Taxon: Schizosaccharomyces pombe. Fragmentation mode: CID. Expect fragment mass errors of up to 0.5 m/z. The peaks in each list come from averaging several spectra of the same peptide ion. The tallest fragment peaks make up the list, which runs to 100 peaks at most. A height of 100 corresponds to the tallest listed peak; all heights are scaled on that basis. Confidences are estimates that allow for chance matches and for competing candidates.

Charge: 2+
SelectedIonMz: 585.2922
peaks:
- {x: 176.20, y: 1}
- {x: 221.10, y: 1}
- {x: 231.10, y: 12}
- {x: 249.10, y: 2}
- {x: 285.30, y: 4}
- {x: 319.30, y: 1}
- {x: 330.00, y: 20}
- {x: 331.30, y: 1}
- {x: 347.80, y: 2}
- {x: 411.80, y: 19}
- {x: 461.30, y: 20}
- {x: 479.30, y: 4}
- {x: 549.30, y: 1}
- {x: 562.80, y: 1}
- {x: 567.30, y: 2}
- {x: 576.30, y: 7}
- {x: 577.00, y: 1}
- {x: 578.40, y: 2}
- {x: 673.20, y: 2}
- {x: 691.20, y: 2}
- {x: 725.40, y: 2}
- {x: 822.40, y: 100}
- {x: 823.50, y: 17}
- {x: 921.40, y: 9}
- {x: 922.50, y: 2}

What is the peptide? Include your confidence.
FTVPFVC[Carbamidomethyl]GSR
Conf.: 99%

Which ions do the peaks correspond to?
a2 = 221.10, b2-H2O = 231.10, b2 = 249.10, b3-H2O = 330.00, y7++ = 411.80, y8++ or y4-H2O = 461.30, y4 = 479.30, parent-H2O++ = 576.30, y5 = 578.40, y6 = 725.40, y7 = 822.40, y7 M+1 = 823.50, y8 = 921.40, y8 M+1 = 922.50

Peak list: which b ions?
b2.

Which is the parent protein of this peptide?
Probable pyridoxal 5'-phosphate synthase subunit PDX1 (snz1, O14027), residues 123 to 132.